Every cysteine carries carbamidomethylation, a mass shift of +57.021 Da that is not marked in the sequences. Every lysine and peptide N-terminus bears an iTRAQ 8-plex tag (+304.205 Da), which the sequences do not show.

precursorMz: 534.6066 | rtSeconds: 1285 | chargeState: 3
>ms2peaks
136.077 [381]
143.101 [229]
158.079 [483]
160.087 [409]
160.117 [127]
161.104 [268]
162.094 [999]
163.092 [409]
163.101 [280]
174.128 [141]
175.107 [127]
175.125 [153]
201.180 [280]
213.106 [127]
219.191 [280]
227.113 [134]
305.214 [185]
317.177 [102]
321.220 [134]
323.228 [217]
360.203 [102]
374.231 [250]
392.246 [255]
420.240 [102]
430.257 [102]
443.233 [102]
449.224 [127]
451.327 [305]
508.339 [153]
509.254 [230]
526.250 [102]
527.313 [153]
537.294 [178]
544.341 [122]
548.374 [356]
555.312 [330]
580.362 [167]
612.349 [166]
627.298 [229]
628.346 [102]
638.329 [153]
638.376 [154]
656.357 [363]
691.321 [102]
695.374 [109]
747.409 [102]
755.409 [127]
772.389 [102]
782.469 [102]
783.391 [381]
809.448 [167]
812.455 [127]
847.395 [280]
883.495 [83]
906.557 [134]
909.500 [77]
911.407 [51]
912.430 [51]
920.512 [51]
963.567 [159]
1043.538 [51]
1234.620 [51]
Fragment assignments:
  136.077 Y immonium
  305.214 cleaved tag
  392.246 b1
  527.313 a2
  537.294 b2-H2O
  555.312 b2
  656.357 b3
  783.391 y7-CH4SO
  812.455 b5
  847.395 y7
Best candidate: SYTVGVTMM(ox)HR
ID confidence: low, 50%
Also possible: SYTVGVTM(ox)MHR - low, 50%
Protein match: Serpin H1 (SERPINH1, A0ABI7YBK5)
Position in protein: 287-297
Precursor neutral mass: 1600.798 Da

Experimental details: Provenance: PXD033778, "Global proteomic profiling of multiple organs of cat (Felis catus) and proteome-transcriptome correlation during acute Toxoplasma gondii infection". Origin (species): Felis catus. Sample conditions: time: 7 days post-infection. Enzyme: trypsin. MS/MS acquired on TripleTOF 5600.